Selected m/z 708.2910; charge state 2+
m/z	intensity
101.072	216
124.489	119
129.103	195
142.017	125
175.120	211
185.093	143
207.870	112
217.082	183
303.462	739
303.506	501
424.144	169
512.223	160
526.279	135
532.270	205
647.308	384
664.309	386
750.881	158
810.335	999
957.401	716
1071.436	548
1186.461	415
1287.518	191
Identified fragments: y(1) = 175.120, y(4) = 532.270, y(5) = 647.308, y(6) = 810.335, y(7) = 957.401, y(8) = 1071.436, y(9) = 1186.461, y(10) = 1287.518, a(2) = 101.072, TD internal = 217.082
Match: GATDNFM[Dioxidation]DDIER (very likely, 90%)
Molecular formula: C56H86N16O25S; Theoretical neutral mass: 1414.5671 Da; Measured neutral mass: 1414.567 Da; Residues the ladder does not order: G1-A2, D9-E11

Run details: Material from Drosophila melanogaster was analysed. Recorded for this sample: material: cultured cells; medium: Schneider's Drosophila medium; time: 48 h. The protease here was trypsin. These are HCD spectra acquired on Q Exactive HF.